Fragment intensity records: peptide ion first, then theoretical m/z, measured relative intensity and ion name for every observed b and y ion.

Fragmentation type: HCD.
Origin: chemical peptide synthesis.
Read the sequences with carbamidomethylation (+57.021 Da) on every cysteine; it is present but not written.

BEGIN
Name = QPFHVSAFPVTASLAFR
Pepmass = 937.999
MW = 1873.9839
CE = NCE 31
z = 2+
#Ion m/z|int|Ion
175.119|13|y1
226.119|2|b2
322.187|4|y2
373.187|5|b3
393.224|2|y3
506.309|1|y4
510.246|4|b4
609.314|2|b5
664.378|6|y6
751.909|11|y14^2+
765.425|7|y7
825.444|7|y15^2+
914.452|5|b8
961.547|88|y9
1108.615|38|y10
1179.652|24|y11
1266.684|100|y12
1365.753|30|y13
1502.811|5|y14
1649.880|5|y15
END

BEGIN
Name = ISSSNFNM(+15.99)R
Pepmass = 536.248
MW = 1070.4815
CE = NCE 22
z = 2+
#Ion m/z|int|Ion
201.123|56|b2
349.158|4|y5^2+
392.674|4|y6^2+
436.197|76|y3
479.706|32|y8^2+
489.230|4|b5
583.266|24|y4
697.309|24|y5
784.341|28|y6
871.373|100|y7
958.405|68|y8
END

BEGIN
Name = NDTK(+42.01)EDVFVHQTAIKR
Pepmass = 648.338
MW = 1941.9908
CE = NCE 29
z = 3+
#Ion m/z|int|Ion
175.119|17|y1
230.077|24|b2
303.214|4|y2
331.125|5|b3
416.298|3|y3
427.254|21|y7^2+
476.788|8|y8^2+
487.335|4|y4
550.322|22|y9^2+
588.383|14|y5
599.856|21|y10^2+
657.370|51|y11^2+
716.441|24|y6
721.891|100|y12^2+
806.944|75|y13^2+
853.500|31|y7
857.468|63|y14^2+
914.981|8|y15^2+
952.569|8|y8
1099.637|11|y9
END

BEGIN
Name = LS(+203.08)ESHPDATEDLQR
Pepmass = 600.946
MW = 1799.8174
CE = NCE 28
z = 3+
#Ion m/z|int|Ion
175.119|4|y1
303.178|2|y2
416.262|17|y3
522.751|5|y9^2+
531.289|6|y4
533.245|2|b3
591.281|17|y10^2+
634.797|19|y11^2+
660.331|3|y5
699.318|16|y12^2+
761.379|4|y6
832.416|11|y7
947.443|4|y8
1044.496|100|y9
1181.555|3|y10
1268.587|2|y11
END

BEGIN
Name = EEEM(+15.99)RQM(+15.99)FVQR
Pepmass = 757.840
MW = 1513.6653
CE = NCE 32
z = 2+
#Ion m/z|int|Ion
175.119|100|y1
259.092|12|b2
303.178|25|y2
402.246|25|y3
549.314|38|y4
564.276|50|y8^2+
628.797|25|y9^2+
696.350|25|y5
824.408|25|y6
END

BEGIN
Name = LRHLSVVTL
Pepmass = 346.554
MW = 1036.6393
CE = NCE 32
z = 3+
#Ion m/z|int|Ion
132.102|87|y1
233.150|11|y2
260.671|21|b4^2+
270.192|15|b2
304.187|100|b5^2+
353.722|12|b6^2+
407.251|57|b3
520.335|21|b4
607.367|95|b5
706.436|82|b6
END

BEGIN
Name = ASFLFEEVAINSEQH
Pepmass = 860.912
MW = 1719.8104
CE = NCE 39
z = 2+
#Ion m/z|int|Ion
156.077|100|y1
159.076|9|b2
284.135|26|y2
306.145|53|b3
413.178|14|y3
419.229|14|b4
500.210|33|y4
566.297|2|b5
614.253|39|y5
695.340|2|b6
727.337|18|y6
798.374|19|y7
897.442|7|y8
1026.485|4|y9
1155.528|4|y10
1302.596|4|y11
END

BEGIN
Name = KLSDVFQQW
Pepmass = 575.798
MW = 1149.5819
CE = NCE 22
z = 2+
#Ion m/z|int|Ion
205.097|97|y1
242.186|7|b2
329.218|6|b3
333.156|56|y2
345.695|5|b6^2+
409.724|24|b7^2+
444.245|8|b4
461.214|15|y3
473.753|23|b8^2+
543.314|69|b5
608.283|23|y4
690.382|54|b6
818.441|73|b7
822.378|2|y6
909.410|3|y7
946.499|100|b8
END

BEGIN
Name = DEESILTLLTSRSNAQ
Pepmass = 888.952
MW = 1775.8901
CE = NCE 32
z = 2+
#Ion m/z|int|Ion
245.077|33|b2
374.119|22|b3
461.151|26|b4
574.235|13|b5
575.290|25|y5
662.322|49|y6
687.320|10|b6
763.369|90|y7
788.367|8|b7
876.453|100|y8
901.451|4|b8
989.537|46|y9
1014.535|3|b9
1090.585|79|y10
1203.669|73|y11
1316.753|9|y12
1403.785|6|y13
END

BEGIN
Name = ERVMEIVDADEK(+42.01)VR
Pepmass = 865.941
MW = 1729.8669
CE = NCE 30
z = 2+
#Ion m/z|int|Ion
175.119|40|y1
444.293|16|y3
573.336|78|y4
645.302|20|b5
688.362|6|y5
758.387|6|b6
759.400|100|y6
801.419|90|y13^2+
874.427|20|y7
972.482|94|b8
973.495|51|y8
1086.579|28|y9
1158.546|70|b10
1215.622|16|y10
1287.589|16|b11
1346.662|8|y11
1445.730|25|y12
1457.694|4|b12
1556.762|5|b13
END

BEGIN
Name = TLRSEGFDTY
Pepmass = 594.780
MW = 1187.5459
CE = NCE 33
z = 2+
#Ion m/z|int|Ion
182.081|46|y1
215.139|4|b2
283.129|24|y2
371.240|5|b3
453.719|5|b8^2+
458.272|2|b4
504.243|7|b9^2+
587.315|15|b5
644.336|23|b6
791.405|29|b7
906.432|100|b8
974.421|6|y8
1007.479|20|b9
END

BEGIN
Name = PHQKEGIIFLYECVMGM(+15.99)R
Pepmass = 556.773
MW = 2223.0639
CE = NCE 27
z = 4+
#Ion m/z|int|Ion
175.119|4|y1
235.119|5|b2
255.612|11|y4^2+
305.146|4|y5^2+
363.178|1|b3
379.176|47|y3
385.161|10|y6^2+
395.714|1|b7^2+
442.912|1|b11^3+
449.683|1|y7^2+
452.256|4|b8^2+
485.926|4|b12^3+
510.216|100|y4
525.790|19|b9^2+
539.269|2|b13^3+
582.332|58|b10^2+
609.285|30|y5
663.864|41|b11^2+
728.385|45|b12^2+
769.315|19|y6
790.421|4|b7
808.401|29|b13^2+
857.935|9|b14^2+
898.358|4|y7
903.505|5|b8
1050.573|5|b9
1163.657|4|b10
END